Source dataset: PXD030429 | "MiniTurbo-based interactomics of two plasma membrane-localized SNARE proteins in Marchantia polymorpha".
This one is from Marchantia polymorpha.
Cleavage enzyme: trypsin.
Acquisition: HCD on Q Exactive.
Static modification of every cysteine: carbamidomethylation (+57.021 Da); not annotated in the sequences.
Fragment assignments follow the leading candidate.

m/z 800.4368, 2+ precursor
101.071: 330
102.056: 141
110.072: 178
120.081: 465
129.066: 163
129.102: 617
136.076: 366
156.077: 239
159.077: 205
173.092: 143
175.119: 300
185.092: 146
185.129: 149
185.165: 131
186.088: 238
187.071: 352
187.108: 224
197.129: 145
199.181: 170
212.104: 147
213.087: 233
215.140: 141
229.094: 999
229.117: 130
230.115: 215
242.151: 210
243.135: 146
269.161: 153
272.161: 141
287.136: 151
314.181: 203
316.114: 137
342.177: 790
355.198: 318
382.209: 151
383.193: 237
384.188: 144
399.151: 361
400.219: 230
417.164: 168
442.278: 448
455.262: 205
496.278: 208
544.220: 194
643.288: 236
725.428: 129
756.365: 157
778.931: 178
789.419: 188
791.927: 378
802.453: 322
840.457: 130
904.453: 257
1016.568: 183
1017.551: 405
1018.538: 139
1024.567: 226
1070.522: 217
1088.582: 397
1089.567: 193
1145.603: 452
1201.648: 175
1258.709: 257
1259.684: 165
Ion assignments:
175.119 y(1) +R
802.453 y(6)
1016.568 y(8) +TI
1145.603 y(9) +E
1258.709 y(10) +I
229.094 b(2) +[Carbamyl]-GQ
342.177 b(3) +I
455.262 b(4) +I
287.136 y(2)-NH3
314.181 a(3)
791.927 precursor-NH3 2+
101.071 immonium Q
102.056 immonium E
Best match: [Carbamyl]-GQIIETIKEIQER (leaning)